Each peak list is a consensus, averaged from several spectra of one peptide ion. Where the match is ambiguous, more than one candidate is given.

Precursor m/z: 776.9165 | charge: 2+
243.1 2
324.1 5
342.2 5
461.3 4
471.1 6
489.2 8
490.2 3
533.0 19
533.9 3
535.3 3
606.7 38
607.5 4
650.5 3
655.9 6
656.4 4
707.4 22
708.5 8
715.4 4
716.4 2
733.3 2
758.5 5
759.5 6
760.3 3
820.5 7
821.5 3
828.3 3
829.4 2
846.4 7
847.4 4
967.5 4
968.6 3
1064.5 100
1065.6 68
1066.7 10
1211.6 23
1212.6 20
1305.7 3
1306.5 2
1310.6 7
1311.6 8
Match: EIVFPFLGDSTVTK
Confidence in the match: confident, 99%
Next best: -
Modified residues: none
Intensity explained: 89%
Cleavages seen: 9 of 13
Stretches of unproven order: E1-I2, S10-V12, T13-K14
Explained peaks:
- y5, 535.3
- y6, 650.5
- y7, 707.4
- y8, 820.5
- y9, 967.5
- y10, 1064.5
- y10²⁺, 533.0
- y11, 1211.6
- y11²⁺, 606.7
- y12, 1310.6
- y12²⁺, 655.9
- b2, 243.1
- b3, 342.2
- b4, 489.2
- b6, 733.3
- b7, 846.4
- b12, 1305.7
- b3-H2O, 324.1
- b4-H2O, 471.1
- b6-H2O, 715.4
- a4, 461.3
- b4 M+1, 490.2
- y7 M+1, 708.5
- b6-H2O M+1, 716.4
- y8 M+1, 821.5
- b7 M+1, 847.4
- y9 M+1, 968.6
- y10 M+1, 1065.6
- y11 M+1, 1212.6
- b12 M+1, 1306.5

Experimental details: Biological source: Rattus norvegicus. MS2 fragmentation method: CID. Expect fragment mass errors of up to 0.5 m/z.